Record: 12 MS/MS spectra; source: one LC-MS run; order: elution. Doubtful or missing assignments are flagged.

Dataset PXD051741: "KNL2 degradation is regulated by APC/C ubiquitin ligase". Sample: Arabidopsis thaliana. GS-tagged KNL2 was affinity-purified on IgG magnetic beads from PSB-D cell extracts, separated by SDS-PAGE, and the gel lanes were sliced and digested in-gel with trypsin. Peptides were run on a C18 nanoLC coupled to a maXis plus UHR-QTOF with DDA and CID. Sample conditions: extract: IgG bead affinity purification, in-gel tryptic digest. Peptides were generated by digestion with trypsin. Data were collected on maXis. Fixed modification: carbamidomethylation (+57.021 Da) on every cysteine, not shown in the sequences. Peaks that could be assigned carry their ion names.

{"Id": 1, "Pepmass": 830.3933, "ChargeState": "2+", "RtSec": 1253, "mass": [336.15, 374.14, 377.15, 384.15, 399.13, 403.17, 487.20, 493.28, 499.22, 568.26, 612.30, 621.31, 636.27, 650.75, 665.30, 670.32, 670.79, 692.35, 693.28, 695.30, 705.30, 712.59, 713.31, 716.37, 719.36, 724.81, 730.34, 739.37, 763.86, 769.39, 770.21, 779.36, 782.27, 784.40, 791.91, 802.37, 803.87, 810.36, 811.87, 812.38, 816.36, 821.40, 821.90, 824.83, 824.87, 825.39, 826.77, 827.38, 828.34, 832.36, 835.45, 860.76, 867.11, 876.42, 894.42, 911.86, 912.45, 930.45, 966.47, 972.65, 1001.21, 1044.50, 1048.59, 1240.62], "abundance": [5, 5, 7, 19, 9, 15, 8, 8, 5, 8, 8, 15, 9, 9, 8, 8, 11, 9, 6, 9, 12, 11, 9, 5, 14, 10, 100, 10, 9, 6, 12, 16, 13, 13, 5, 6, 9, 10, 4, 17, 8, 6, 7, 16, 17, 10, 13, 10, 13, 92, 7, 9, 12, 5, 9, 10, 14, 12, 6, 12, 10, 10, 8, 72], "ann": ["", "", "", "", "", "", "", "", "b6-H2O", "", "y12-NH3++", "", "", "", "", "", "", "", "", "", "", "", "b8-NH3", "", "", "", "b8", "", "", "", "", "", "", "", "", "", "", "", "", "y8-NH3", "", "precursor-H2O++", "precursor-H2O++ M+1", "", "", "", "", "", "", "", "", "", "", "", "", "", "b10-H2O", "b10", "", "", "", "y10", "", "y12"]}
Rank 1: SGSSTPVNTVPENDGAK
Estimated probability: 90%
Elemental formula: C67H110N20O29; Calculated mass: 1658.7748 Da; Intensity explained: 30%; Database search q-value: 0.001; Neutral mass: 1658.772 Da; Residues the ladder does not order: S1-T5, P6-V7, T9-V10, P11-K17

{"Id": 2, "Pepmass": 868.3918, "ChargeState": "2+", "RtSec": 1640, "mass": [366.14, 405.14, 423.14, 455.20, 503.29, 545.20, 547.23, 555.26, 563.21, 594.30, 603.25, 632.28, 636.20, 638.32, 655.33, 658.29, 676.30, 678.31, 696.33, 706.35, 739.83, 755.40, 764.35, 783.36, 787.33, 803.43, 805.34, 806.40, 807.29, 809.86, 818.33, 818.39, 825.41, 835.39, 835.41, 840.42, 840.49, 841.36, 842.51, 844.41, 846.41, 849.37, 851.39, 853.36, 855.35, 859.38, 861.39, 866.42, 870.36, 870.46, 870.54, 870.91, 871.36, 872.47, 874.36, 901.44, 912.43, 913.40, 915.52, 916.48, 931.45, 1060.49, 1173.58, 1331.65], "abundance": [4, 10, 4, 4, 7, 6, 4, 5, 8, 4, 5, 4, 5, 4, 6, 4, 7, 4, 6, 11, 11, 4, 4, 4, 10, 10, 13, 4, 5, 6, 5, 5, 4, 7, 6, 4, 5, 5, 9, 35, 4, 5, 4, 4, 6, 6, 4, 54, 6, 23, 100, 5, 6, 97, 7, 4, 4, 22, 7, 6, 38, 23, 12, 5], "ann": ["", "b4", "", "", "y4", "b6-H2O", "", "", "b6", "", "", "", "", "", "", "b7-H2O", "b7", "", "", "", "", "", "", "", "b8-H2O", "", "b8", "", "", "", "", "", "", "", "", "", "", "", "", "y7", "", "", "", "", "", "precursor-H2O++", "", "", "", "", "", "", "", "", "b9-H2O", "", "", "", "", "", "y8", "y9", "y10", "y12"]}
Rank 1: AGEM[Oxidation]GTLESPEDQSIR
Estimated probability: 90%
Elemental formula: C69H114N20O30S; Calculated mass: 1734.7730 Da; Intensity explained: 26%; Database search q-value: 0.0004; Neutral mass: 1734.769 Da; Residues the ladder does not order: A1-M4, G5-T6, P10-D12, Q13-R16

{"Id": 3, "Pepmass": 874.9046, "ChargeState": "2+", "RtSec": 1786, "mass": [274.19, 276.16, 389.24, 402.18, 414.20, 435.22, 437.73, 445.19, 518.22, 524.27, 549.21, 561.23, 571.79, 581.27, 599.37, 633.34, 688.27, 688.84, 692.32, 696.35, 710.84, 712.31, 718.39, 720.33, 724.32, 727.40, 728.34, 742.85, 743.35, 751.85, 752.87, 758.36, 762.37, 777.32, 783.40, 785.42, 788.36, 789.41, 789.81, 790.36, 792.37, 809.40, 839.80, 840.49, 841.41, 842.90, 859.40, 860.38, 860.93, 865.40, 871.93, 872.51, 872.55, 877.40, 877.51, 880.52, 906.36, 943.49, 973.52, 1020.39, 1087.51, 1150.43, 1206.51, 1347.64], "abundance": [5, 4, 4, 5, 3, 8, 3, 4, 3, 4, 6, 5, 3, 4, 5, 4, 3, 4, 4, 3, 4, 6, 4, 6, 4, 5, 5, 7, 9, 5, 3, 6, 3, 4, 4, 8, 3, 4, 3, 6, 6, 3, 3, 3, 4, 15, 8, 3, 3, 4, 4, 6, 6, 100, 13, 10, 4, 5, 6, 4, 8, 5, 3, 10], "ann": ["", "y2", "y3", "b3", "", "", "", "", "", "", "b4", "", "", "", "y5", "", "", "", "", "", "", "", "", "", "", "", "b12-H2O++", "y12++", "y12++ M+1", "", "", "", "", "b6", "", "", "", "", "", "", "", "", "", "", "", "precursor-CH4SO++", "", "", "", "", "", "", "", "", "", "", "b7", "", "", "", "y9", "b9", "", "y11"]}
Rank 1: TYHM[Oxidation]IDEDEPILEK
Estimated probability: 99%
Elemental formula: C76H117N17O28S; Calculated mass: 1747.7975 Da; Intensity explained: 22%; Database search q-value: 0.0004; Neutral mass: 1747.795 Da; Residues the ladder does not order: T1-Y2, D8-E9, P10-I11, E13-K14

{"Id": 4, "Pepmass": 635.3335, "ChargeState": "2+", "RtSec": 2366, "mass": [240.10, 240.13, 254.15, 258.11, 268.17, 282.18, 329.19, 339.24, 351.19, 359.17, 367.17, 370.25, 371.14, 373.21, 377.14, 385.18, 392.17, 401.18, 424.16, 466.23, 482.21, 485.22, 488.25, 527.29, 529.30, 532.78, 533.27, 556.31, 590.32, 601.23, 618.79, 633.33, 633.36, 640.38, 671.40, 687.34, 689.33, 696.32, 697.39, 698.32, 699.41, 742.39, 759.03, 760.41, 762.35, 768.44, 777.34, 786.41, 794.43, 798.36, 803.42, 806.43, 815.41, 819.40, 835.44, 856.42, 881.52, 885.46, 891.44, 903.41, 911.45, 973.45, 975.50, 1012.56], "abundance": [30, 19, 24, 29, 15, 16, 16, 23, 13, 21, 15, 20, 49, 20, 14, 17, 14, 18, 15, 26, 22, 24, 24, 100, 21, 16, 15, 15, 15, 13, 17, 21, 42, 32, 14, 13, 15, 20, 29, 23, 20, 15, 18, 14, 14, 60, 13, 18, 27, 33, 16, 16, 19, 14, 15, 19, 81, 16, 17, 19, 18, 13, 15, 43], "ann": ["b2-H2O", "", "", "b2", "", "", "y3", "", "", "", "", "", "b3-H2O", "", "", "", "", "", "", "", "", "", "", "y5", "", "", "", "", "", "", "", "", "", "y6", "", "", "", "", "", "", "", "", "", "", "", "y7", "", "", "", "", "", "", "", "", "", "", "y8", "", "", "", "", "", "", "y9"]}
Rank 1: EQMLQLPTGPR
Estimated probability: 99%
Elemental formula: C54H92N16O17S; Calculated mass: 1268.6547 Da; Intensity explained: 30%; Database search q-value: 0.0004; Neutral mass: 1268.652 Da; Residues the ladder does not order: E1-Q2, P7-T8, G9-R11

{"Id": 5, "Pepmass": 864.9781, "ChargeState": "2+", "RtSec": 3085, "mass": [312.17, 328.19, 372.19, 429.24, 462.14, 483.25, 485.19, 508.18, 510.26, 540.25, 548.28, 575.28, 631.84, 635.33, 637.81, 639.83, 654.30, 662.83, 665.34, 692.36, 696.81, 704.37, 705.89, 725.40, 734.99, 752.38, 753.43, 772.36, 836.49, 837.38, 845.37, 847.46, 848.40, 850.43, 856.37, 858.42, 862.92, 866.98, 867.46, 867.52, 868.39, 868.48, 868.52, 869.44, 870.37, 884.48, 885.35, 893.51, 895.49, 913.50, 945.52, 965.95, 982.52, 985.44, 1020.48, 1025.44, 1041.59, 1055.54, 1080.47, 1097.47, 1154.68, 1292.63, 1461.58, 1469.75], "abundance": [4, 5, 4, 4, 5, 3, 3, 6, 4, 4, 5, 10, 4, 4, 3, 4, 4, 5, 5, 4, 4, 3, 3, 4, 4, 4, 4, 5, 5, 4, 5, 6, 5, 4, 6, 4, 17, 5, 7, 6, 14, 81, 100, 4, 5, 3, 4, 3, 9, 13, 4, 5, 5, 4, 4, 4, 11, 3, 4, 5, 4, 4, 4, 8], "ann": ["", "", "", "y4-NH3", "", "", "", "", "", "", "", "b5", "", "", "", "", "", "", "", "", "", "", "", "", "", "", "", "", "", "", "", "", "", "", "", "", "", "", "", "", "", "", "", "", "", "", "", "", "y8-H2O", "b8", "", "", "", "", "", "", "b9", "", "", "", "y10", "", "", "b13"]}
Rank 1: DAFQILKPQLEADLK
Estimated probability: 90%
Elemental formula: C79H129N19O24; Calculated mass: 1727.9458 Da; Intensity explained: 12%; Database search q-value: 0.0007; Neutral mass: 1727.942 Da; Residues the ladder does not order: D1-I5, L6-P8, L10-D13, L14-K15

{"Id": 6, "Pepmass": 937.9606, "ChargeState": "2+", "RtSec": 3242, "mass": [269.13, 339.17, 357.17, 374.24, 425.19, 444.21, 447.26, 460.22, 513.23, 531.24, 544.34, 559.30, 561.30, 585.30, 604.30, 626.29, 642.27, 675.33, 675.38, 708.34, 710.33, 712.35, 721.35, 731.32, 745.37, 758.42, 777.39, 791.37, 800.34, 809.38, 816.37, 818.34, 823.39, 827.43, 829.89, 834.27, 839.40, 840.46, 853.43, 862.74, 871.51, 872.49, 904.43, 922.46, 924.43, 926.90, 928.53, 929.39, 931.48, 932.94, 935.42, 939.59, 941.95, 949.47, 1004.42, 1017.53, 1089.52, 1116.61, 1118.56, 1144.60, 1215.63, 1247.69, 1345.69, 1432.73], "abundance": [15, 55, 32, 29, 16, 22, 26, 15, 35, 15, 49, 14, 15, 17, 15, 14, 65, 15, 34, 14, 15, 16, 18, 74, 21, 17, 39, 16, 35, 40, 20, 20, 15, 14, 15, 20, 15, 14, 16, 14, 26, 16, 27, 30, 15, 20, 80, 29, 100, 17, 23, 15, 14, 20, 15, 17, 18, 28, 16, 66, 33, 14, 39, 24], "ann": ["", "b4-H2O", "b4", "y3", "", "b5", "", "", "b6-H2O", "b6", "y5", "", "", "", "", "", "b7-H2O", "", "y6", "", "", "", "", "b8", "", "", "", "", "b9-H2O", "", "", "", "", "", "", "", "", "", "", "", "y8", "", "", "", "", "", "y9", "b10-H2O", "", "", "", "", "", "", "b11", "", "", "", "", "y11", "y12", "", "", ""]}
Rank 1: [Acetyl]-AATASSEASEGPVMGLINK
Estimated probability: 99%
Elemental formula: C78H131N21O30S; Calculated mass: 1873.9091 Da; Intensity explained: 42%; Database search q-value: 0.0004; Neutral mass: 1873.907 Da; Residues the ladder does not order: A1-A4, S9-E10, P12-V13, G15-L16, I17-K19

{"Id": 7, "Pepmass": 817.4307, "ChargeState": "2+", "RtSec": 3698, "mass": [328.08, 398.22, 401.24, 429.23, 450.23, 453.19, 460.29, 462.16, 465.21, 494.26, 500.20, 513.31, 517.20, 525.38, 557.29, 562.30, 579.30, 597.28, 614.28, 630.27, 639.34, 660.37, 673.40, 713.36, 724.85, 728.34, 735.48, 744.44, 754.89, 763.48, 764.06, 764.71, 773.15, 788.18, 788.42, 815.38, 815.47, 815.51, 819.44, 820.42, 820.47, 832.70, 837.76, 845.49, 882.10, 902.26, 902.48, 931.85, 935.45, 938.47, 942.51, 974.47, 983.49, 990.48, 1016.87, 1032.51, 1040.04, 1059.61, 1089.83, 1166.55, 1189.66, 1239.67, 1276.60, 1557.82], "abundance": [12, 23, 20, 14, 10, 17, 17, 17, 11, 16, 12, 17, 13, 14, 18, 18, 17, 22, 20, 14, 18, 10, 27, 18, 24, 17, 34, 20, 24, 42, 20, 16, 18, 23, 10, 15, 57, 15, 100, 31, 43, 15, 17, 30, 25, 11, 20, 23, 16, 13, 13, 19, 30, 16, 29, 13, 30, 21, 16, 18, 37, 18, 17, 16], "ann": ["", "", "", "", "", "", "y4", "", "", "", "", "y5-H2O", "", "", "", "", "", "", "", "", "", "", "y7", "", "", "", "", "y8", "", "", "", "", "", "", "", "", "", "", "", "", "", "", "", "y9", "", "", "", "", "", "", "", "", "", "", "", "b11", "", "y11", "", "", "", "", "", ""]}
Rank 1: SAGDIMTLTAAAATALR
Estimated probability: 90%
Elemental formula: C68H120N20O24S; Calculated mass: 1632.8505 Da; Intensity explained: 11%; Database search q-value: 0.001; Neutral mass: 1632.847 Da; Residues the ladder does not order: S1-M6, T7-L8, T14-R17

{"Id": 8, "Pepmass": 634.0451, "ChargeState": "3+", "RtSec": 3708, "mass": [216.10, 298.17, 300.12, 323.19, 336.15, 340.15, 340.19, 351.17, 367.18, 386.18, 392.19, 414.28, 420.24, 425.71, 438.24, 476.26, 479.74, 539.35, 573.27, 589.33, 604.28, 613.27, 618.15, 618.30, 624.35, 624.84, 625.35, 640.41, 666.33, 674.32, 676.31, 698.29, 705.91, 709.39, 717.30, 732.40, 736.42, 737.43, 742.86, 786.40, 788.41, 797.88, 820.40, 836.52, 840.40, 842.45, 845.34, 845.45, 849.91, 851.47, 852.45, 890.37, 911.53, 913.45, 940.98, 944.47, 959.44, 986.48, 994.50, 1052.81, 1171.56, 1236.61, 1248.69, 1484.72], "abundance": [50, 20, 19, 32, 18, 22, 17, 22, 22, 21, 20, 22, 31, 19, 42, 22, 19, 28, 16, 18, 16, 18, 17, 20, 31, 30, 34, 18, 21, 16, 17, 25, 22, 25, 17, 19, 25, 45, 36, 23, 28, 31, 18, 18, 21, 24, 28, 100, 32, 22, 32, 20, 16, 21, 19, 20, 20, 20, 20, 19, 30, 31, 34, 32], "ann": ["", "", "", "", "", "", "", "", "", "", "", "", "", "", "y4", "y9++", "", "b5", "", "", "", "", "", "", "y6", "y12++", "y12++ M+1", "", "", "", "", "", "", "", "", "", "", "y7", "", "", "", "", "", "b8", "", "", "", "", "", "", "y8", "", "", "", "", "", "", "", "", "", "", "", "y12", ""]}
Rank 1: QILLALPSLVDISVPHGK
Estimated probability: 90%
Elemental formula: C88H150N22O24; Calculated mass: 1899.1193 Da; Intensity explained: 20%; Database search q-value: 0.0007; Neutral mass: 1899.113 Da; Residues the ladder does not order: Q1-A5, P7-S8, S13-V14, P15-K18

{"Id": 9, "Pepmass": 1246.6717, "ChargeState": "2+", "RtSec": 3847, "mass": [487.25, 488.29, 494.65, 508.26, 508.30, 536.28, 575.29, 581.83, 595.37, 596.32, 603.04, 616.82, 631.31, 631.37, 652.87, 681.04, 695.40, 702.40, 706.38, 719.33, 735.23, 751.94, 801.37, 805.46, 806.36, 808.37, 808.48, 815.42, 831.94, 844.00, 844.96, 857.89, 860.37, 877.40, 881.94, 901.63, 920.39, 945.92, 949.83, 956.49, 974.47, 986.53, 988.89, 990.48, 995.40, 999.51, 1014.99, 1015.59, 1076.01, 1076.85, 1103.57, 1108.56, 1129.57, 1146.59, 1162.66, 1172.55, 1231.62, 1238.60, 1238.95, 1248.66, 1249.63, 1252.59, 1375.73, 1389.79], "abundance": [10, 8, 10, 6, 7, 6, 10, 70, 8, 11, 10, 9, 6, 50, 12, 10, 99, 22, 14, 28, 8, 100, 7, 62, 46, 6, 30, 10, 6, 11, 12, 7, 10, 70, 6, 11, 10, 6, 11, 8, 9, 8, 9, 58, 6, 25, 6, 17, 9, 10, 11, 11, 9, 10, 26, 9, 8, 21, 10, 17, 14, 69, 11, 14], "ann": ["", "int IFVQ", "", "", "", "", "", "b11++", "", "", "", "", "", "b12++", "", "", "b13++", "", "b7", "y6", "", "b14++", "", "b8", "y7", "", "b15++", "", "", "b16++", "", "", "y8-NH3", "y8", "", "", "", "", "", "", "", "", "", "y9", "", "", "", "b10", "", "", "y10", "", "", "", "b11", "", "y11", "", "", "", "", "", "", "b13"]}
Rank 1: VVIEHGAVPIFVQLLASQSDDVR
Estimated probability: 90%
Elemental formula: C112H182N30O34; Calculated mass: 2491.3435 Da; Intensity explained: 59%; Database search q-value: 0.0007; Neutral mass: 2491.329 Da; Residues the ladder does not order: V1-A7, P9-I10, Q18-R23

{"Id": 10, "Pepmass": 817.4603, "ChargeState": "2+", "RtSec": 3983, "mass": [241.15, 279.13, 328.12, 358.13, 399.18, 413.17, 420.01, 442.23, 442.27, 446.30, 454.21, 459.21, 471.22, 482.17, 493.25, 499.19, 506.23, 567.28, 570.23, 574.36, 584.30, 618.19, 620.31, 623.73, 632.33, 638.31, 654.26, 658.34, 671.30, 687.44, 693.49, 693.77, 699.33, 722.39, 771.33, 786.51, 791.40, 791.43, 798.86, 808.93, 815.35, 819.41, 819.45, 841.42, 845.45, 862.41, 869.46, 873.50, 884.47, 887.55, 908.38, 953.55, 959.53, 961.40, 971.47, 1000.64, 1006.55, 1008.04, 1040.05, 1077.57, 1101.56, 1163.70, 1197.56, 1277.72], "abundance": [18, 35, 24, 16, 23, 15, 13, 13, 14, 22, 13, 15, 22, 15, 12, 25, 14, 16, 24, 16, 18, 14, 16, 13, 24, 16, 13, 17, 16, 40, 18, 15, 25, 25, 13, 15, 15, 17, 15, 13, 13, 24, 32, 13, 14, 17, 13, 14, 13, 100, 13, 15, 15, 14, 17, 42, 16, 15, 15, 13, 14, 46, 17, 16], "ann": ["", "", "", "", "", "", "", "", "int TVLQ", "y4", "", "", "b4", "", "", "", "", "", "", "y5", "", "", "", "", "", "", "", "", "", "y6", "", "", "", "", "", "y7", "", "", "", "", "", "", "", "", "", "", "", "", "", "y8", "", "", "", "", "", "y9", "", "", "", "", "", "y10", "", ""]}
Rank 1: INQDYLTVLQSLVK
Estimated probability: 99%
Elemental formula: C74H124N18O23; Calculated mass: 1632.9087 Da; Intensity explained: 26%; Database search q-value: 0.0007; Neutral mass: 1632.906 Da; Residues the ladder does not order: I1-D4, S11-K14

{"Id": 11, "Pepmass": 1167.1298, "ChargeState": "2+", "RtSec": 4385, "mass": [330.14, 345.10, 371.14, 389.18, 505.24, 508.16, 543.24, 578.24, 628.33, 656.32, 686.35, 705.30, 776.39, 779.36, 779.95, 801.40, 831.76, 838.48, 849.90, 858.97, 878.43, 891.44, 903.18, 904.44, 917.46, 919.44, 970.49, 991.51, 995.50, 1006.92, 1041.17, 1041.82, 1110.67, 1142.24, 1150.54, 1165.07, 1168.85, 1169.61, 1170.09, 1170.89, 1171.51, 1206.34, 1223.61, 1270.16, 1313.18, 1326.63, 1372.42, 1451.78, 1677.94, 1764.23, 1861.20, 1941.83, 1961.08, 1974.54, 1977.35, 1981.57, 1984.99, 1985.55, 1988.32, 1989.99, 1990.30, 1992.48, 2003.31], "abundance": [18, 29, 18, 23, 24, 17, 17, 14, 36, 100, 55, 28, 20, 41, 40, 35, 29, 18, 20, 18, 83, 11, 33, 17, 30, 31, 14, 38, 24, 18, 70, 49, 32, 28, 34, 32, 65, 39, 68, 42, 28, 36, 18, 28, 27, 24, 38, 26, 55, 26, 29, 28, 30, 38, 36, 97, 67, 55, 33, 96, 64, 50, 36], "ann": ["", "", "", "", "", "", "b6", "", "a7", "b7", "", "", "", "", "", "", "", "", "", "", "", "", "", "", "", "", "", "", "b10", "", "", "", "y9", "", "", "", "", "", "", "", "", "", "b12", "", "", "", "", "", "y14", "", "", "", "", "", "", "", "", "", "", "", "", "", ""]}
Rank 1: GDLGAELPIEEVPLLQEEIIR
Estimated probability: 60%
Neutral mass: 2332.245 Da

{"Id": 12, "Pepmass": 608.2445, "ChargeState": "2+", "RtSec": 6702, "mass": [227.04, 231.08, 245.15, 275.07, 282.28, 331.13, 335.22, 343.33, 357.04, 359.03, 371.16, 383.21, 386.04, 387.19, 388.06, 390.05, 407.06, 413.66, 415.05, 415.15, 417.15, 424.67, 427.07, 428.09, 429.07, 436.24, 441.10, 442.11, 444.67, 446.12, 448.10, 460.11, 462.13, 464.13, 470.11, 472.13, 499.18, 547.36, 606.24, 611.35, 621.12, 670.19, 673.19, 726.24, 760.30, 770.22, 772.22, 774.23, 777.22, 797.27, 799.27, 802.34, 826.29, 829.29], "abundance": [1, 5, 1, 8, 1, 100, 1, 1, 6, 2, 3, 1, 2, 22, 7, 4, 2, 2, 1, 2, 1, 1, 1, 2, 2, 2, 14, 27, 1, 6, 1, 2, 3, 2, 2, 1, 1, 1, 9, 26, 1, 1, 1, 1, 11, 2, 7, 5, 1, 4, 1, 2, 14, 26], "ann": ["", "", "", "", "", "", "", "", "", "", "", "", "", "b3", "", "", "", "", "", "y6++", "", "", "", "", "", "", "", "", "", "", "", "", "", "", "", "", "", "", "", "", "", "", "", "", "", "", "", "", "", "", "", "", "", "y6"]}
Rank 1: EKEM[Oxidation]CESMR
Estimated probability: 25%
Close rivals: EKEMCESM[Oxidation]R (10%)
These differ only in where the modification sits.
Neutral mass: 1214.474 Da